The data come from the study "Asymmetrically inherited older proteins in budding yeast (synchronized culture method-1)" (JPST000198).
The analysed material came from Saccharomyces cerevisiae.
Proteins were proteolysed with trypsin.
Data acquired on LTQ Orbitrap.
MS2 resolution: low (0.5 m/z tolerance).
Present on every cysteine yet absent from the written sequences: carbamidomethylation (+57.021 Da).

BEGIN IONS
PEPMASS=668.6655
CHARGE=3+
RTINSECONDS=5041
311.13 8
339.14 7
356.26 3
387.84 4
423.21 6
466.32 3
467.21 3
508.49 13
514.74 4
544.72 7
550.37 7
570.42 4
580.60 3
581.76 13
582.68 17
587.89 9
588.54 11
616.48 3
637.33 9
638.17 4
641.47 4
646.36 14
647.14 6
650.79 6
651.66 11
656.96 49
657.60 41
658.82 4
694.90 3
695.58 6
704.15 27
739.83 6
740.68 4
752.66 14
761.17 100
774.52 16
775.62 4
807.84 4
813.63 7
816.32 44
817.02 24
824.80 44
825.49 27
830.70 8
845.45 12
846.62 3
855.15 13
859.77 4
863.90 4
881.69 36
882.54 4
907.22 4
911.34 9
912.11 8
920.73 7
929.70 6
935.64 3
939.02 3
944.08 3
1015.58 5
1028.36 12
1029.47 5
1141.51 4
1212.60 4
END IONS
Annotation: 356.26 -> b3 | 466.32 -> b4-H2O | 508.49 -> y4 or y9(2+) | 581.76 -> y10(2+) | 637.33 -> y5 | 638.17 -> y5 13C | 646.36 -> y11(2+) | 704.15 -> y12(2+) | 761.17 -> y13(2+) | 774.52 -> y6 | 775.62 -> y6 13C | 824.80 -> y14(2+) | 845.45 -> y7 | 846.62 -> y7 13C | 881.69 -> y15(2+) | 1015.58 -> y9 | 1212.60 -> b11-H2O
Likeliest peptide: QNIQNDEFGLAHEFTIK
Confidence: very strong
Close rivals: none close
Elemental formula: C89H134N24O29
Matched intensity: 41%
Cleavages seen: 10 of 16
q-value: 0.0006
Organism: Saccharomyces cerevisiae
Measured neutral mass: 2002.975 Da